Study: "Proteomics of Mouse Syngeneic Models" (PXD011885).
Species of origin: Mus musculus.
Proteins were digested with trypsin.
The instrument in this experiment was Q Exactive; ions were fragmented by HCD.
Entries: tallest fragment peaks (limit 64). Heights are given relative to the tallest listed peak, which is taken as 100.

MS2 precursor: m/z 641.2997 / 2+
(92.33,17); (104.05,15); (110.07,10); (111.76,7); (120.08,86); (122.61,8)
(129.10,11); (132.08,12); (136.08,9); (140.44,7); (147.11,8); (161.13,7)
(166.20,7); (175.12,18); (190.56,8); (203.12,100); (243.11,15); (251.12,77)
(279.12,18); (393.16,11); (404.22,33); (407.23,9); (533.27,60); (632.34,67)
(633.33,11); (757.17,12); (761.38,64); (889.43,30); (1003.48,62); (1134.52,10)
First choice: FMNQEVETQR
Reliability: 99%
Modifications: none; Calculated mass: 1280.5819 Da; Precursor error: +2.3 ppm; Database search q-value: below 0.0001; Measured neutral mass: 1280.585 Da; Order not shown by the fragments: T8-Q9
Labelled peaks:
mz,ion
120.08,Imm-F
251.12,a2
632.34,y5
761.38,y6
1003.48,y8
533.27,y4
404.22,y3
889.43,y7
279.12,b2
175.12,y1
104.05,Imm-M
243.11,NQ internal
393.16,b3
1134.52,y9